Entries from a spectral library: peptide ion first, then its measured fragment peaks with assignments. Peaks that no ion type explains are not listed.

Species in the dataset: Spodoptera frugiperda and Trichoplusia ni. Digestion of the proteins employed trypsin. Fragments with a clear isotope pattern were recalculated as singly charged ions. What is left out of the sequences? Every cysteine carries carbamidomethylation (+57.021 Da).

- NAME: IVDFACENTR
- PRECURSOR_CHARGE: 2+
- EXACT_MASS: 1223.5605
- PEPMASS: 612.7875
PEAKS
	133.043 <5.3> "immonium C(cam)"
	185.166 <46.9> "a(2)"
	213.159 <8.7> "b(2)"
	328.187 <20.4> "b(3)"
	679.281 <11.1> "y(5)"
	750.321 <20.4> "y(6)"
	897.394 <20.2> "y(7)"
	1012.415 <100.0> "y(8)"
	1111.481 <8.8> "y(9)"
Estimated confidence: 99%

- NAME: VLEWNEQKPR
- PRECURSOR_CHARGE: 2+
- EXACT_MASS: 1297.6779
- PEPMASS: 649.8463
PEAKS
	159.092 <6.2> "immonium W"
	175.118 <3.4> "y(1)"
	185.165 <36.5> "a(2)"
	213.160 <29.0> "b(2)"
	215.138 <3.4> "LE-CO internal"
	243.133 <3.2> "LE internal"
	272.172 <24.0> "y(2)"
	301.131 <1.6> "WN internal"
	342.203 <9.6> "b(3)"
	372.152 <1.7> "NEQ internal"
	400.267 <7.4> "y(3)"
	430.174 <1.1> "EWN internal"
	470.737 <5.3> "y(7)-NH3 2+"
	528.325 <12.0> "y(4)"
	641.330 <3.9> "p-NH3 2+"
	657.369 <16.1> "y(5)"
	754.381 <7.2> "y(6)-NH3"
	771.412 <43.5> "y(6)"
	957.489 <72.9> "y(7)"
	1068.513 <15.2> "y(8)-H2O"
	1069.519 <16.4> "y(8)-H2O iso1"
	1086.533 <100.0> "y(8)"
	1199.617 <33.2> "y(9)"
	1298.691 <50.3> "p"
Estimated confidence: 99%

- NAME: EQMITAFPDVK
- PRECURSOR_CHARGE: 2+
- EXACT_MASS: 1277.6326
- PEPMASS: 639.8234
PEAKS
	120.081 <6.0> "immonium F"
	129.102 <4.8> "y(1)-H2O"
	130.086 <5.0> "y(1)-NH3"
	147.113 <14.9> "y(1)"
	213.087 <12.9> "PD internal"
	215.139 <3.5> "IT internal"
	217.137 <12.9> "MI-CO internal"
	230.114 <4.7> "a(2)"
	240.098 <46.1> "b(2)-H2O"
	241.079 <7.4> "b(2)-NH3"
	245.131 <4.8> "MI internal"
	246.182 <26.0> "y(2)"
	258.109 <45.0> "b(2)"
	312.156 <12.9> "PDV internal"
	320.160 <6.2> "TAF internal"
	328.169 <4.2> "MIT-H2O internal"
	346.182 <3.8> "MIT internal"
	360.156 <5.5> "FPD internal"
	361.208 <4.5> "y(3)"
	371.139 <35.8> "b(3)-H2O"
	372.124 <6.9> "b(3)-NH3"
	389.150 <14.7> "b(3)"
	440.250 <4.0> "y(4)-H2O"
	458.263 <85.3> "y(4)"
	484.224 <4.6> "b(4)-H2O"
	585.273 <4.1> "b(5)-H2O"
	605.330 <32.1> "y(5)"
	631.307 <4.8> "p-NH3 2+"
	676.369 <29.5> "y(6)"
	777.415 <100.0> "y(7)"
	890.499 <45.3> "y(8)"
	1021.541 <42.3> "y(9)"
Estimated confidence: 99%

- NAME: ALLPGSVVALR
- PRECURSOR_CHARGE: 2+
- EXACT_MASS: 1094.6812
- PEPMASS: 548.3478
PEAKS
	155.082 <1.9> "PG internal"
	157.134 <7.9> "a(2)"
	175.119 <1.2> "y(1)"
	185.129 <15.8> "b(2)"
	242.114 <1.1> "PGS internal"
	298.213 <2.3> "b(3)"
	341.184 <1.1> "PGSV internal"
	359.242 <1.3> "y(3)"
	458.309 <4.5> "y(4)"
	557.375 <2.0> "y(5)"
	644.411 <5.5> "y(6)"
	701.432 <13.5> "y(7)"
	780.473 <3.9> "y(8)-H2O"
	781.463 <1.4> "y(8)-NH3"
	798.484 <100.0> "y(8)"
	911.570 <9.0> "y(9)"
Estimated confidence: 99%

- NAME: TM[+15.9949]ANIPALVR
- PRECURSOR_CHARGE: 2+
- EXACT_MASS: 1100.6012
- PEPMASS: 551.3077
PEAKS
	175.120 <6.7> "y(1)"
	249.091 <19.7> "b(2)"
	434.171 <7.5> "b(4)"
	555.362 <88.2> "y(5)"
	782.489 <7.2> "y(7)"
	853.527 <100.0> "y(8)"
Estimated confidence: 99%

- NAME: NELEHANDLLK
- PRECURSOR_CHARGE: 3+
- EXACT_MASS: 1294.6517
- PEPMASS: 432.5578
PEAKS
	129.103 <39.7> "y(1)-H2O"
	130.087 <31.4> "y(1)-NH3"
	147.113 <56.4> "y(1)"
	216.098 <18.7> "a(2)"
	226.083 <10.5> "b(2)-H2O"
	244.094 <8.4> "b(2)"
	249.098 <19.6> "EH-H2O internal"
	260.197 <36.8> "y(2)"
	267.109 <19.7> "EH internal"
	301.114 <9.7> "AND internal"
	343.163 <6.9> "NDL internal"
	373.282 <19.1> "y(3)"
	380.195 <6.7> "LEH internal"
	414.196 <6.2> "ANDL internal"
	438.173 <15.8> "HAND internal"
	488.309 <14.2> "y(4)"
	602.352 <30.0> "y(5)"
	673.389 <68.1> "y(6)"
	791.333 <14.4> "b(7)-NH3"
	810.448 <84.5> "y(7)"
	921.480 <100.0> "y(8)-H2O"
	939.490 <54.5> "y(8)"
	1052.574 <30.1> "y(9)"
	1163.606 <10.6> "y(10)-H2O"
Estimated confidence: 99%